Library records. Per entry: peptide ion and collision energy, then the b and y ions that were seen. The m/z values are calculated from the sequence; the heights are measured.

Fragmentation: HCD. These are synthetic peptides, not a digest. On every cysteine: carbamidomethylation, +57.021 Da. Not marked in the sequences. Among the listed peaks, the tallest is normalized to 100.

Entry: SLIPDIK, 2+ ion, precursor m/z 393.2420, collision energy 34
147.113 | 49% <y1>
201.123 | 78% <b2>
260.197 | 99% <y2>
375.224 | 31% <y3>
411.260 | 11% <b4>
472.277 | 100% <y4>
585.361 | 41% <y5>

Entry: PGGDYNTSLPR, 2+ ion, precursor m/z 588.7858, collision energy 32
155.081 | 40% <b2>
175.119 | 30% <y1>
212.103 | 16% <b3>
272.172 | 54% <y2>
327.130 | 48% <b4>
385.256 | 11% <y3>
425.725 | 1% <y7^2+>
472.288 | 31% <y4>
490.193 | 10% <b5>
573.336 | 32% <y5>
604.236 | 6% <b6>
687.378 | 43% <y6>
705.284 | 1% <b7>
792.316 | 2% <b8>
850.442 | 44% <y7>
905.400 | 3% <b9>
965.469 | 11% <y8>
1022.490 | 35% <y9>
1079.512 | 100% <y10>

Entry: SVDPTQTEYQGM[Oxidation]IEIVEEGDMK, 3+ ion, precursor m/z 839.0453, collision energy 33
147.113 | 40% <y1>
187.108 | 47% <b2>
278.153 | 55% <y2>
302.135 | 35% <b3>
450.202 | 49% <y4>
579.244 | 63% <y5>
628.294 | 15% <b6>
708.287 | 53% <y6>
807.355 | 100% <y7>
920.439 | 60% <y8>
1049.482 | 80% <y9>
1162.566 | 42% <y10>
1309.601 | 15% <y11>
1366.623 | 38% <y12>

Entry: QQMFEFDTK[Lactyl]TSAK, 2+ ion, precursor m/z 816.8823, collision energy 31
147.113 | 58% <y1>
218.150 | 43% <y2>
257.124 | 42% <b2>
305.182 | 32% <y3>
388.165 | 16% <b3>
406.230 | 33% <y4>
485.248 | 1% <y8^2+>
535.233 | 1% <b4>
549.769 | 3% <y9^2+>
606.346 | 24% <y5>
688.824 | 3% <y11^2+>
707.393 | 43% <y6>
822.420 | 39% <y7>
926.371 | 2% <b7>
969.489 | 100% <y8>
1027.419 | 2% <b8>
1098.531 | 42% <y9>
1245.600 | 29% <y10>
1376.640 | 30% <y11>

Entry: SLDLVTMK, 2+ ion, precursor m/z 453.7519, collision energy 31
147.113 | 17% <y1>
201.123 | 46% <b2>
278.153 | 20% <y2>
316.150 | 18% <b3>
379.201 | 39% <y3>
410.236 | 1% <y7^2+>
429.234 | 15% <b4>
478.269 | 19% <y4>
528.303 | 1% <b5>
591.353 | 22% <y5>
629.350 | 1% <b6>
706.380 | 100% <y6>
760.391 | 1% <b7>
819.464 | 4% <y7>

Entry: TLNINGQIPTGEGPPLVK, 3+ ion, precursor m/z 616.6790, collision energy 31
147.113 | 54% <y1>
215.139 | 53% <b2>
246.181 | 15% <y2>
329.182 | 29% <b3>
359.265 | 1% <y3>
442.266 | 16% <b4>
456.318 | 11% <y4>
497.782 | 67% <y10^2+>
553.371 | 28% <y5>
554.324 | 4% <y11^2+>
556.309 | 8% <b5>
610.392 | 61% <y6>
613.330 | 5% <b6>
703.886 | 21% <y14^2+>
739.435 | 15% <y7>
741.389 | 31% <b7>
760.428 | 31% <y15^2+>
796.456 | 53% <y8>
854.473 | 7% <b8>
897.504 | 25% <y9>
994.557 | 100% <y10>
1052.573 | 2% <b10>

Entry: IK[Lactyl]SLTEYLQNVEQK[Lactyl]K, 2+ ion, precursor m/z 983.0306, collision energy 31
147.113 | 47% <y1>
314.207 | 100% <b2>
347.229 | 67% <y2>
401.239 | 74% <b3>
475.287 | 13% <y3>
604.330 | 50% <y4>
615.371 | 5% <b5>
703.398 | 6% <y5>
744.414 | 9% <b6>
817.441 | 41% <y6>
907.477 | 20% <b7>
945.500 | 47% <y7>
1058.584 | 63% <y8>
1221.647 | 18% <y9>
1350.690 | 35% <y10>
1451.738 | 17% <y11>
1651.854 | 47% <y13>
1818.948 | 17% <b14>

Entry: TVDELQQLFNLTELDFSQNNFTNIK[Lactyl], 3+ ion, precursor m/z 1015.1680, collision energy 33
110.071 | 30% <y1^2+>
201.123 | 100% <b2>
316.150 | 32% <b3>
445.193 | 17% <b4>
558.277 | 12% <b5>
686.336 | 22% <b6>
808.420 | 34% <y6>
814.394 | 36% <b7>
922.463 | 6% <y7>
927.478 | 7% <b8>
1179.584 | 5% <y19^2+>
1284.622 | 16% <y10>
1364.677 | 73% <y22^2+>

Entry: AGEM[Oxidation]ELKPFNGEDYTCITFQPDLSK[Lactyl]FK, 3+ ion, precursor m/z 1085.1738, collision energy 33
129.066 | 10% <b2>
147.113 | 24% <y1>
258.108 | 8% <b3>
294.181 | 14% <y2>
405.144 | 10% <b4>
494.297 | 11% <y3>
534.186 | 10% <b5>
581.329 | 18% <y4>
647.271 | 12% <b6>
694.413 | 18% <y5>
717.814 | 12% <b13^2+>
775.365 | 14% <b7>
906.493 | 100% <y7>
1181.620 | 24% <y9>
1282.668 | 38% <y10>
1395.752 | 11% <y11>
1434.621 | 10% <b13>

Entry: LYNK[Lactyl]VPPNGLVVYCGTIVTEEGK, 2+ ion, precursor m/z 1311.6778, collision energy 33
147.113 | 7% <y1>
204.134 | 30% <y2>
277.155 | 32% <b2>
333.177 | 21% <y3>
391.198 | 47% <b3>
462.219 | 9% <y4>
563.267 | 34% <y5>
591.314 | 100% <b4>
662.336 | 26% <y6>
690.382 | 25% <b5>
933.489 | 9% <y9>

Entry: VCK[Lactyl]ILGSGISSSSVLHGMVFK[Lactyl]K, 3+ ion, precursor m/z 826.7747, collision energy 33
147.113 | 30% <y1>
347.229 | 53% <y2>
459.747 | 16% <y7^2+>
494.297 | 59% <y3>
593.366 | 26% <y4>
652.855 | 9% <y11^2+>
696.371 | 12% <y12^2+>
724.406 | 10% <y5>
739.887 | 40% <y13^2+>
781.428 | 87% <y6>
824.940 | 32% <y15^2+>
868.456 | 26% <y16^2+>
896.967 | 100% <y17^2+>
918.487 | 75% <y7>
953.509 | 95% <y18^2+>
1010.051 | 35% <y19^2+>
1031.571 | 73% <y8>
1110.109 | 21% <y20^2+>
1130.639 | 23% <y9>
1217.671 | 29% <y10>
1304.703 | 35% <y11>
1391.735 | 46% <y12>
1478.767 | 97% <y13>
1648.873 | 16% <y15>
1792.926 | 11% <y17>
1906.010 | 9% <y18>

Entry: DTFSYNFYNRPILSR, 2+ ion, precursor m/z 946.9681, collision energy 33
175.119 | 52% <y1>
217.082 | 13% <b2>
262.151 | 12% <y2>
364.150 | 6% <b3>
375.235 | 27% <y3>
428.262 | 3% <y7^2+>
451.182 | 9% <b4>
583.327 | 5% <y9^2+>
585.372 | 40% <y5>
721.881 | 4% <y11^2+>
765.397 | 6% <y12^2+>
838.931 | 4% <y13^2+>
875.357 | 8% <b7>
889.455 | 100% <y14^2+>
1279.691 | 4% <y10>
1308.564 | 8% <b10>
1442.754 | 3% <y11>
1518.701 | 5% <b12>
1631.785 | 4% <b13>
1718.817 | 5% <b14>

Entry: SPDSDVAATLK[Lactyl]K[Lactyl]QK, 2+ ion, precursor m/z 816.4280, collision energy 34
147.113 | 40% <y1>
185.092 | 26% <b2>
275.171 | 26% <y2>
300.119 | 51% <b3>
387.151 | 13% <b4>
475.287 | 52% <y3>
502.178 | 54% <b5>
601.246 | 14% <b6>
672.284 | 6% <b7>
675.404 | 36% <y4>
743.321 | 5% <b8>
788.488 | 23% <y5>
889.535 | 42% <y6>
960.572 | 57% <y7>
1031.609 | 100% <y8>
1130.678 | 26% <y9>
1245.705 | 16% <y10>
1332.737 | 14% <y11>
1447.764 | 10% <y12>